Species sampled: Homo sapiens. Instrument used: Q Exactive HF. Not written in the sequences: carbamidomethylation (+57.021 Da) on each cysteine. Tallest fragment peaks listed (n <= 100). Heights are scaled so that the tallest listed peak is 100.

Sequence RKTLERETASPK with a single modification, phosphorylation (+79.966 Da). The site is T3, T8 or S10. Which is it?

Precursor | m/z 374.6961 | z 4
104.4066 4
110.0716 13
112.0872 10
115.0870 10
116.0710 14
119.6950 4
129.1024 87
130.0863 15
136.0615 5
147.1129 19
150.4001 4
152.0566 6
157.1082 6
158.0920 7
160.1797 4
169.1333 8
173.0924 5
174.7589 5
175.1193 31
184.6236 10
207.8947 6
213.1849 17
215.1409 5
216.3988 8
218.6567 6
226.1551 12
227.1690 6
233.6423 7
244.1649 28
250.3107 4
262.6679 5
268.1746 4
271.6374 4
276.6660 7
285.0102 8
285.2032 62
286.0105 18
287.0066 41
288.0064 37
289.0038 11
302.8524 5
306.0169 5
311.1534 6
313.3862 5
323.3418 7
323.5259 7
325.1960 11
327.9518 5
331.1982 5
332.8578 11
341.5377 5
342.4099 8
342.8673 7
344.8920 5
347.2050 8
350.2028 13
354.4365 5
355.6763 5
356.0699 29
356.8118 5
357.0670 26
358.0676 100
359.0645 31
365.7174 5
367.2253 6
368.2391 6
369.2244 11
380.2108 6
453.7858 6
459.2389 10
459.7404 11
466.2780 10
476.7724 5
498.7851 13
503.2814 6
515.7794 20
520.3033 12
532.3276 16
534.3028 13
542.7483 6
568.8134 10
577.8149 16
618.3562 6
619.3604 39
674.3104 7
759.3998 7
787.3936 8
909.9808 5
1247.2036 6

Site: T3. Peptide: RKT[Phospho]LERETASPK. The ions y8(2+) at 459.2389, y5 at 503.2814 and y9(2+) at 515.7794 fit T3 and not T8. Looking at y8(2+) at 459.2389, y5 at 503.2814 and y9(2+) at 515.7794, the match is with T3, not with S10.

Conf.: probable, 95%
Identified fragments: 147.1129 (y1); 244.1649 (y2); 331.1982 (y3); 503.2814 (y5); 459.2389 (y8(2+)); 515.7794 (y9(2+)); 285.2032 (b2); 129.1024 (y1-H2O); 130.0863 (y1-NH3); 226.1551 (y2-H2O); 268.1746 (b2-NH3); 368.2391 (b3-H3PO4); 184.6236 (b3-H3PO4(2+)); 498.7851 (b8-H3PO4(2+)); 534.3028 (b9-H3PO4(2+)); 577.8149 (b10-H3PO4(2+)); 350.2028 (p-H3PO4(4+)); 112.0872 (immonium R-NH3); 459.7404 (y8(2+) M+1)